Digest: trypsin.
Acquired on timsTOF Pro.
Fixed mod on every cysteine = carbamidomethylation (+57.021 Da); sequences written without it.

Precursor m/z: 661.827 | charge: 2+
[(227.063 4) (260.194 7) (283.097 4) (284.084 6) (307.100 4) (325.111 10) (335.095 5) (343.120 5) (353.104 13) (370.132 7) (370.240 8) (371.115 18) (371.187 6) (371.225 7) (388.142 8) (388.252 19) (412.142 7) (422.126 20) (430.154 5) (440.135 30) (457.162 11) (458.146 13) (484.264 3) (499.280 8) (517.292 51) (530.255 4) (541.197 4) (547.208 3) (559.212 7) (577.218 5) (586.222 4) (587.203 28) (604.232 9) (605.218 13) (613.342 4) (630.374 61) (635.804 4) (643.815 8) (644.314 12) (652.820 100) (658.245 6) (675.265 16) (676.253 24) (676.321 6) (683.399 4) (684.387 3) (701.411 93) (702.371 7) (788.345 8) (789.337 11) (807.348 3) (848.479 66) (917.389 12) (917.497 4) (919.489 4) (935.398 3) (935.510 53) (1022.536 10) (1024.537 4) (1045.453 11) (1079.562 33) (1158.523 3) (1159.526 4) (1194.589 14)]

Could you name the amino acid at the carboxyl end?
K = lysine.

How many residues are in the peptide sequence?
Residue count: 12.

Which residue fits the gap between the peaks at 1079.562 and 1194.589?
A gap of 115.027 fits aspartate (D), residue mass 115.027.

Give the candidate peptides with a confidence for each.
QDGSSFALEQLK - near certain, 99%

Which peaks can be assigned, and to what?
260.194 -> y2; 388.252 -> y3; 517.292 -> y4; 630.374 -> y5; 701.411 -> y6; 848.479 -> y7; 935.510 -> y8; 1022.536 -> y9; 1079.562 -> y10; 1194.589 -> y11; 388.142 -> b4; 935.398 -> b9; 370.240 -> y3-H2O; 371.225 -> y3-NH3; 499.280 -> y4-H2O; 683.399 -> y6-H2O; 684.387 -> y6-NH3; 917.497 -> y8-H2O; 227.063 -> b2-NH3; 284.084 -> b3-NH3; 370.132 -> b4-H2O; 371.115 -> b4-NH3; 457.162 -> b5-H2O; 458.146 -> b5-NH3; 604.232 -> b6-H2O; 605.218 -> b6-NH3; 675.265 -> b7-H2O; 676.253 -> b7-NH3; 788.345 -> b8-H2O; 789.337 -> b8-NH3; 917.389 -> b9-H2O; 1045.453 -> b10-H2O; 1158.523 -> b11-H2O; 652.820 -> precursor-H2O²⁺; 371.187 -> LEQ internal; 1159.526 -> b11-H2O 13C